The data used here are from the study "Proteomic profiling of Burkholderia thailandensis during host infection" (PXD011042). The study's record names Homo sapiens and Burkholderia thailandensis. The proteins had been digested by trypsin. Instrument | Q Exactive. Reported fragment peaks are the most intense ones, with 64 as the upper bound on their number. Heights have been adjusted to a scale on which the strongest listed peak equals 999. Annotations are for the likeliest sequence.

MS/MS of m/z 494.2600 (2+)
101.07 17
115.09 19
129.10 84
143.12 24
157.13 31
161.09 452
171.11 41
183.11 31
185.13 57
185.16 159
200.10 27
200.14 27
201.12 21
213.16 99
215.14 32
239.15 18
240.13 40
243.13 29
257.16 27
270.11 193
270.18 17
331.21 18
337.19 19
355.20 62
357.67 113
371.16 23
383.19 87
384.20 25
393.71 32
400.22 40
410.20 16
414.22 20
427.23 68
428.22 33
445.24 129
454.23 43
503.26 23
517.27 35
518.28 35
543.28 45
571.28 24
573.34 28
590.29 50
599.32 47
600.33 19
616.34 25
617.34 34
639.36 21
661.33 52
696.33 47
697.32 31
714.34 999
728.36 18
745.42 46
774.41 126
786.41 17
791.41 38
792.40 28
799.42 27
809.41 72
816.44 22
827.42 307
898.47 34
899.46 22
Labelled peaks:
101.07  immonium Q
157.13  internal-IA-CO
161.09  y2
185.13  internal-IA
239.15  b2-H2O
240.13  b2-NH3
257.16  b2
270.11  internal-PGD
357.67  b7^2+
371.16  internal-TPGD
383.19  internal-PGDI
414.22  b8^2+
427.23  b4-H2O
445.24  b4
454.23  internal-PGDIA
543.28  y6
599.32  b6
696.33  b7-H2O
697.32  b7-NH3
714.34  b7
809.41  b8-H2O
827.42  b8
898.47  b9
Proposed sequence: KQSTPGDIAA (prob. 0.99)
PTMs: none
Calculated monoisotopic mass: 986.5033 Da
Matched intensity: 65%
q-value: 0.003
Protein match: Small ribosomal subunit protein uS5 (rpsE, Q2SU44)
Taxon: Burkholderia thailandensis
Precursor neutral mass: 986.505 Da
Order taken from the database: K1-Q2, S3-T4, P5-G6